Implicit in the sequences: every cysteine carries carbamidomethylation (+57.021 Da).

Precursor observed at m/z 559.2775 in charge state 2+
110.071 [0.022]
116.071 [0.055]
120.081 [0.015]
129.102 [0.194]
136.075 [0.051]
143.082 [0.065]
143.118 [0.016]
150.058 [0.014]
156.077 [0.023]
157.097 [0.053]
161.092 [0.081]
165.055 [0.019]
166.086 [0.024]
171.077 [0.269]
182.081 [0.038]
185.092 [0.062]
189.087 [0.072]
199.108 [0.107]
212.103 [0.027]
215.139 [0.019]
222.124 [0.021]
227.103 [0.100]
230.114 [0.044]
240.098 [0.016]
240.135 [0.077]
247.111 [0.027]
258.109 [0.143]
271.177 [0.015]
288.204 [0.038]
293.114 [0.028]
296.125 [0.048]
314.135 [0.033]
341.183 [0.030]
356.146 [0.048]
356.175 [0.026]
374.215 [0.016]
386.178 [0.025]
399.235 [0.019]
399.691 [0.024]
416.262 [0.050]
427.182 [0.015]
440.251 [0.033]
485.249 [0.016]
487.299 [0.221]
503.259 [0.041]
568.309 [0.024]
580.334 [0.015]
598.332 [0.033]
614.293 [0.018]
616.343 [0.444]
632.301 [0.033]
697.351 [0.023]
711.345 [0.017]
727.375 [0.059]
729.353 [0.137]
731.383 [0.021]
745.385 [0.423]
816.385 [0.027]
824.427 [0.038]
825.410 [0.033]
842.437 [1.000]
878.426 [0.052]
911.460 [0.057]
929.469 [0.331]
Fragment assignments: y2 288.204 | y3 416.262 | y4 487.299 | y5 616.343 | y6 745.385 | y7 842.437 | y8 929.469 | b2 189.087 | y2-NH3 271.177 | y3-NH3 399.235 | y5-H2O 598.332 | y6-H2O 727.375 | y7-H2O 824.427 | y7-NH3 825.410 | y8-H2O 911.460 | b2-H2O 171.077 | b3-H2O 258.109 | a2 161.092 | internal-SP-CO 157.097 | internal-SP 185.092 | internal-PE-CO 199.108 | internal-PE 227.103 | internal-SPE-H2O 296.125 | internal-SPE 314.135 | internal-PEE 356.146 | internal-PEEA 427.182 | internal-EAQR 485.249 | internal-PEEAQR 711.345
Top candidate: STSPEEAQRL (almost certain)
Mods: none
Chemical formula: C45H76N14O19
Precursor error: -0.6 ppm
Share of listed intensity explained: 74%
Residues the ladder does not order: S1-T2, R9-L10

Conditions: The sample derives from Caenorhabditis elegans. Recorded for this sample: strain: syp-4::ha(ie29); gfp::cosa-1(meIs8); genotype: HA-tagged SYP-4, GFP-tagged COSA-1; material: meiotic nuclei from germline; time: young adult (48 hours after L1); medium: peptone-enriched nematode growth medium with E. coli OP50; treatment: bait: anti-HA antibody (SYP-4::HA); extract: anti-HA immunoprecipitation, in-gel digestion. Peptides were produced with chymotrypsin as the protease.